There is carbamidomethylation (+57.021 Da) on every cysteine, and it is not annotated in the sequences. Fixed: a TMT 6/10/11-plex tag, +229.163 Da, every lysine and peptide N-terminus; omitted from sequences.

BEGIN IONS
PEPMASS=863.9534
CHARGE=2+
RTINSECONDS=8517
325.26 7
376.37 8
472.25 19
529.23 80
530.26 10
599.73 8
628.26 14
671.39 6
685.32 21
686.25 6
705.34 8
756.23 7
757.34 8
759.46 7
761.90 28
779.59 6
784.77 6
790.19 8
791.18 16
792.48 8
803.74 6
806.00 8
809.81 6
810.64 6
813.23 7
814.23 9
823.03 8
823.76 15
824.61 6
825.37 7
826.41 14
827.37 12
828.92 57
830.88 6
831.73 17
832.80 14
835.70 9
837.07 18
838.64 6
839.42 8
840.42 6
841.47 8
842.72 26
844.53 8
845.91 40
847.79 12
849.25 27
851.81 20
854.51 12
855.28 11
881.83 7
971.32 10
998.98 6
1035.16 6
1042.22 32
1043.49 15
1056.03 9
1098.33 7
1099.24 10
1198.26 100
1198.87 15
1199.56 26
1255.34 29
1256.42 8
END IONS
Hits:
1. VWGVGNEAGVGPGLGE	0.99
Theoretical neutral mass: 1725.8889 Da; Error: +1.9 ppm; Matched intensity: 19%; Protein: Very-long-chain 3-oxoacyl-CoA reductase (HSD17B12, Q53GQ0); Species: Homo sapiens; Cleavage: one end was not made by the enzyme
Ions assigned: 472.25 = y5, 529.23 = y6, 530.26 = y6 isotope, 628.26 = y7, 671.39 = b4, 685.32 = y8, 686.25 = y8 isotope, 756.23 = y9, 825.37 = b6-17, 971.32 = b7

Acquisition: The sample comes from Homo sapiens. The sample: run type: fraction series; material: hiPSC-derived pancreatic endocrine cells and adult pancreatic islets (mixed in TMT pool); extract: basic pH reversed-phase peptide fraction. Cleaved with trypsin. Spectra from Orbitrap Fusion, fragmentation method CID. Fragments were measured at unit resolution, so match them within 0.5 m/z.